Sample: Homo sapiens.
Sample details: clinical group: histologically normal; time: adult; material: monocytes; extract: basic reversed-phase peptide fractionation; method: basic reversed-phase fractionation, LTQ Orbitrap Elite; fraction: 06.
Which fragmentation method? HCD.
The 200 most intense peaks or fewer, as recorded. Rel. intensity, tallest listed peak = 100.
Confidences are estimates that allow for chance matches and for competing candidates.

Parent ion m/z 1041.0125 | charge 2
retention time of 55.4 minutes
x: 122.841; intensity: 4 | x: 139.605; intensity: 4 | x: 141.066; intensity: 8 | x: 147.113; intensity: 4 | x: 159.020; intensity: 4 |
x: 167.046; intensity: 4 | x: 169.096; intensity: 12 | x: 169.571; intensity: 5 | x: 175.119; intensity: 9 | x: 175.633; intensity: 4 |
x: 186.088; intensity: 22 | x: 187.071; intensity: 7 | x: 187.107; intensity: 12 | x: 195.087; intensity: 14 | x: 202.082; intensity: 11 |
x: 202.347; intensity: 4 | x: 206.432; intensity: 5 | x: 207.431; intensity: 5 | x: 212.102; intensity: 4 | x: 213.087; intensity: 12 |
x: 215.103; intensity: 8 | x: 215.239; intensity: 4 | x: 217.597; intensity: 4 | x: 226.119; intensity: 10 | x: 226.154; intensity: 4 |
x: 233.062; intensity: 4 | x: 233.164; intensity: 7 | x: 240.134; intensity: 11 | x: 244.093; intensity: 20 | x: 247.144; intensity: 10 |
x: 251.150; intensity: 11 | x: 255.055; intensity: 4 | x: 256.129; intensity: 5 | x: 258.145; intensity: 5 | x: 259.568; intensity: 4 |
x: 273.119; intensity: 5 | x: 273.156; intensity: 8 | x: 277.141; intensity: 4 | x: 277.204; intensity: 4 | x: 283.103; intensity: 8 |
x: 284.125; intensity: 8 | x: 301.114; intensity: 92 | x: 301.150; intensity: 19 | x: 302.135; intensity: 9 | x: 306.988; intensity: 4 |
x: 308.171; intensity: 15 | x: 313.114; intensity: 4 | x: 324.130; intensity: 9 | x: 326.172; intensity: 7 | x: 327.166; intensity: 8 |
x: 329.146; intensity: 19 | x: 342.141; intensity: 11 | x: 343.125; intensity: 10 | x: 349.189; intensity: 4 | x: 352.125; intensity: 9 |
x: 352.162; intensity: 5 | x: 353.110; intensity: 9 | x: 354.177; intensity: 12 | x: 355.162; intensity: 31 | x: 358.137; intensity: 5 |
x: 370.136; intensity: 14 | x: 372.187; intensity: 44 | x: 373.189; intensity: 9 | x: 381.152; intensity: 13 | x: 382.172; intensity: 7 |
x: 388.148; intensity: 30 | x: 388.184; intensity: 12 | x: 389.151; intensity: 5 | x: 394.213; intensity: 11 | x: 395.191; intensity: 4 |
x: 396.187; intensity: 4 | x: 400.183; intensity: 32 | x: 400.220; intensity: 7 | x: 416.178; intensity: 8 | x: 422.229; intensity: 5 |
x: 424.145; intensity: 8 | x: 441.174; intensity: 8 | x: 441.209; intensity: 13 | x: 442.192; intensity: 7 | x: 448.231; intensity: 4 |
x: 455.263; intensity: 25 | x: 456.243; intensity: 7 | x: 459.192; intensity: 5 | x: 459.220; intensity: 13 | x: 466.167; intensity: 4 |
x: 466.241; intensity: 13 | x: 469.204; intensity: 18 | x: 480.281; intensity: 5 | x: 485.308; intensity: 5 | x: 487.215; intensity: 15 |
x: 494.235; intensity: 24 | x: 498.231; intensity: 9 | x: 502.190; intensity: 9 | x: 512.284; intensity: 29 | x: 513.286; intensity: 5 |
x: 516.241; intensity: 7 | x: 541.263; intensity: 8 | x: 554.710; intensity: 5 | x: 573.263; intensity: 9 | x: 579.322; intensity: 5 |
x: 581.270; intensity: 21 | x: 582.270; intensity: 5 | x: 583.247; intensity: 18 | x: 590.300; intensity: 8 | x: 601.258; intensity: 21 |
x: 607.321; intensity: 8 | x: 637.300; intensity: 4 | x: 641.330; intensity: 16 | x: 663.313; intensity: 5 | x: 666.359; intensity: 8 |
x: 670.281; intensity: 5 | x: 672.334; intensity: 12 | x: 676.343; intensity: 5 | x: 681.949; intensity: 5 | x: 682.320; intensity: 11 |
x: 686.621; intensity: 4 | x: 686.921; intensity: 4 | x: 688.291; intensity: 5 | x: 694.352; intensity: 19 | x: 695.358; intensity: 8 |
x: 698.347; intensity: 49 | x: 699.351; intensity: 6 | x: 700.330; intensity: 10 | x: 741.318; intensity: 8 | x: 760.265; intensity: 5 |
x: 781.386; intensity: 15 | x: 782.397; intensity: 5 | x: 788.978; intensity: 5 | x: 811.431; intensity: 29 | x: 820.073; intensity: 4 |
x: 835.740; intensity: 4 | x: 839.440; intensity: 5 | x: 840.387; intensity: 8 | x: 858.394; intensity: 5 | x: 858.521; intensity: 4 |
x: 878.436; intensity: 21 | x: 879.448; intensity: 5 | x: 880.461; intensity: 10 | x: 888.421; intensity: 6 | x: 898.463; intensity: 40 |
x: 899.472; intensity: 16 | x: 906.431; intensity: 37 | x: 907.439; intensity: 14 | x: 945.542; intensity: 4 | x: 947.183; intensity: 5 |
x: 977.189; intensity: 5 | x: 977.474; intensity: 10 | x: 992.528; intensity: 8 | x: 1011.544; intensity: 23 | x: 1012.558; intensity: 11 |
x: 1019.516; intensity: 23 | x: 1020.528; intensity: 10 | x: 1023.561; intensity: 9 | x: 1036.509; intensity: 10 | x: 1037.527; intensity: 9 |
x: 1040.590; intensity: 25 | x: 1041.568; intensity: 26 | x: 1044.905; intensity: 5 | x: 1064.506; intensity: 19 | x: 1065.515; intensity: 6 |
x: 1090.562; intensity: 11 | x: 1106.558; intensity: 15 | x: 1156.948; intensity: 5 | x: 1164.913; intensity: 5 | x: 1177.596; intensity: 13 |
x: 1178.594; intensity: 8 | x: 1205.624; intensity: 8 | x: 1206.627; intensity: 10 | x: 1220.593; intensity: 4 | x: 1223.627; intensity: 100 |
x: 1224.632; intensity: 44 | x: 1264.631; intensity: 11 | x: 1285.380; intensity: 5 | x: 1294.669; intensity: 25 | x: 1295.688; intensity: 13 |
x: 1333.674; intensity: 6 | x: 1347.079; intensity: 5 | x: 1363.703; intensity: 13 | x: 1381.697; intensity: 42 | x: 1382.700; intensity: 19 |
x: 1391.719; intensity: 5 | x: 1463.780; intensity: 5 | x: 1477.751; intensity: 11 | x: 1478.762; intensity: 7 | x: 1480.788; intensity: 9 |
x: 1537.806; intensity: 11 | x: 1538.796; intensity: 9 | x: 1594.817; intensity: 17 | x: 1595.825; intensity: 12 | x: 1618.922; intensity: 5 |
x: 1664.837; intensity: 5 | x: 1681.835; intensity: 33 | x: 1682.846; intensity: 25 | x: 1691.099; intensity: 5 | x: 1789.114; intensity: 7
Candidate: GGADVSGGVSAPDISLGEGHLSV
How sure: firm, 99%
Could also be: none close
Molecular formula: C87H141N25O34; Mass error: +1.5 ppm; Bonds covered: 15 of 22; Protein match: Neuroblast differentiation-associated protein AHNAK (AHNAK, Q09666); Protein's organism: Homo sapiens; Measured neutral mass: 2080.010 Da
Fragment ions: y12 = 1223.627, b4 = 301.114, y7 = 698.347, y12 isotope = 1224.632, a5 = 372.187, y14 = 1381.697, y9 = 898.463, y18 = 1681.835, b5 = 400.183, y5 = 512.284, y8 = 811.431, y13 = 1294.669, y4 = 455.263, y18 isotope = 1682.846, y10 = 1011.544, b3 = 186.088, b8 = 601.258, internal GAD = 244.093, y14 isotope = 1382.700, internal VSGG = 301.150, b6-H2O = 469.204, b8-H2O = 583.247, y17 = 1594.817, y9 isotope = 899.472, y6 = 641.330, internal GHL = 308.171, b6 = 487.215, internal GH = 195.087, a6 = 459.220, internal GEGH = 381.152, a9 = 672.334, internal AP = 169.096, y17 isotope = 1595.825, internal PD = 213.087, y2-H2O = 187.107, internal HL = 251.150, internal VSA-H2O = 240.134, b9-H2O = 682.320, internal SGG = 202.082, y9-H2O = 880.461, b9 = 700.330, y12-H2O isotope = 1206.627, internal DVS = 302.135, a5 isotope = 373.189, internal EGH = 324.130, a8 = 573.263, internal DV = 215.103, b11-H2O = 840.387, b4-H2O = 283.103, y12-H2O = 1205.624, internal APD = 284.125, internal AD = 187.071, b5-H2O = 382.172, internal PDI = 326.172, y7 isotope = 699.351, internal VSA = 258.145, b11 = 858.394, a4 = 273.119, internal SAP = 256.129, y5 isotope = 513.286